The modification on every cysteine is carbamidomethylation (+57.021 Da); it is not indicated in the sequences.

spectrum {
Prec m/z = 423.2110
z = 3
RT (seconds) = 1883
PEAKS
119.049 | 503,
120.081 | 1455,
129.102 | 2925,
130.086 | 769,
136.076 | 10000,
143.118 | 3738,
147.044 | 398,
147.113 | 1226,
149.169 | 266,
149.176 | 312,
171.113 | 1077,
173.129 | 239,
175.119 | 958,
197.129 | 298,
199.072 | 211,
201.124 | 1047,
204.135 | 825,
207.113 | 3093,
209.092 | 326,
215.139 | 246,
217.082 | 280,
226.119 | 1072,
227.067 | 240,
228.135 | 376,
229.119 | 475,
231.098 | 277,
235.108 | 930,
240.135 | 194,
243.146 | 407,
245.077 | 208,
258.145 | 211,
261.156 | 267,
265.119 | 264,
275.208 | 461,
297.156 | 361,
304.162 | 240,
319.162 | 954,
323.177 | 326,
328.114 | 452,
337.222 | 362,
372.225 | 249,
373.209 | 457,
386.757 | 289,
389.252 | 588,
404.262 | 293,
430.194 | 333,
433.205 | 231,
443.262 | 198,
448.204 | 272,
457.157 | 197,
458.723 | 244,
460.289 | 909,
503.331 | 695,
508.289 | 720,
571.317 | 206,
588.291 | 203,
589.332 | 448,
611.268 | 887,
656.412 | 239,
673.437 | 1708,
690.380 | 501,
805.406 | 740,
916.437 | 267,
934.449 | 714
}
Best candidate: YAVEDTEANKK
Probability correct: 0.99
Could also be: none
Modifications: none
Chemical formula: C54H86N14O21
Intensity explained: 65%
Bond coverage: 9 of 10
Species: Fusobacterium nucleatum
Stretches of unproven order: Y1-A2
Annotated peaks: 136.076 [Imm-Y]; 143.118 [internal-AV-CO]; 207.113 [a2+]; 129.102 [y1-H2O+]; 147.113 [y1+]; 171.113 [internal-AV]; 201.124 [internal-VE-CO]; 235.108 [b2+]; 460.289 [y4+]; 130.086 [y1-NH3+]; 805.406 [y7+]; 934.449 [y8+]; 389.252 [y3+]; 690.380 [y6+]; 229.119 [internal-VE]; 275.208 [y2+]; 589.332 [y5+]; 243.146 [internal-NK]; 217.082 [internal-DT]; 231.098 [internal-TE]; 916.437 [y8-H2O+]; 372.225 [y3-NH3+]; 458.723 [y8-H2O++]; 227.067 [internal-ED-H2O]; 199.072 [internal-DT-H2O]; 245.077 [internal-ED]; 571.317 [y5-H2O+]; 443.262 [y4-NH3+]

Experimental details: Source organism: Fusobacterium nucleatum subsp. nucleatum ATCC 23726. The sample: strain: ATCC 23726; material: cells; genome: NZ_CP028109.1. Digest: trypsin. Note that the data were acquired on Orbitrap Fusion with HCD fragmentation.